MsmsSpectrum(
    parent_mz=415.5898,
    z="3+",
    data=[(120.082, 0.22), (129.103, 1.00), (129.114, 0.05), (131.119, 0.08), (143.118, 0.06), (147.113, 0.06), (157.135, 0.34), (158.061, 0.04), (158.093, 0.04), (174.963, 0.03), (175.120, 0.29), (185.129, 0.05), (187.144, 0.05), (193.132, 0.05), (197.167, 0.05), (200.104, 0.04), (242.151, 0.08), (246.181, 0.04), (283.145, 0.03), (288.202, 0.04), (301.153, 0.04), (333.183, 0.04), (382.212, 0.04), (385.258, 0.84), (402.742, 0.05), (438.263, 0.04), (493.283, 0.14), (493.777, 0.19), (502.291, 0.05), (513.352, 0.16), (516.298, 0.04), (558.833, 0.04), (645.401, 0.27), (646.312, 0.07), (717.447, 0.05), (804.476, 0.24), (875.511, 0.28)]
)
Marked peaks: y1 +R (175.120) | y2 +L (288.202) | y3 +P (385.258) | y3++ (193.132) | y4 +K (513.352) | y6 +GF (717.447) | y7 +S (804.476) | y7++ (402.742) | y8 +A (875.511) | y8++ (438.263) | y9++ +Q (502.291) | y10++ +L (558.833) | y1-NH3 (158.093) | y9-H2O++ (493.283) | y9-NH3++ (493.777) | internal QA (200.104) | internal LQ (242.151) | imm(F) (120.082) | imm(R) (129.114)
Candidates:
  KLQASGFKPLR (99%)
Modifications: none
Chemical formula: C57H97N17O14
Calculated mass: 1243.7401 Da
Mass error: +6.0 ppm
Intensity explained: 55%
Cleavages seen: 9 of 10
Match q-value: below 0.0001
Measured neutral mass: 1243.748 Da
Residues the ladder does not order: G6-F7

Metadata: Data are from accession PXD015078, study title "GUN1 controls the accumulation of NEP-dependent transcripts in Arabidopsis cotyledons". Sample: Arabidopsis thaliana. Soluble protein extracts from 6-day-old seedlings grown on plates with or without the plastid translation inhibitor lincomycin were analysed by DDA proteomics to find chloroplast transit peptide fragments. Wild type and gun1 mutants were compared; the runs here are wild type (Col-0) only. Recorded for this sample: strain: Col-0; genotype: wild type; material: seedlings (cotyledons); treatment: lincomycin; time: 6 days after sowing; extract: soluble protein fraction. Digested with trypsin. Mass spectrometer: Q Exactive.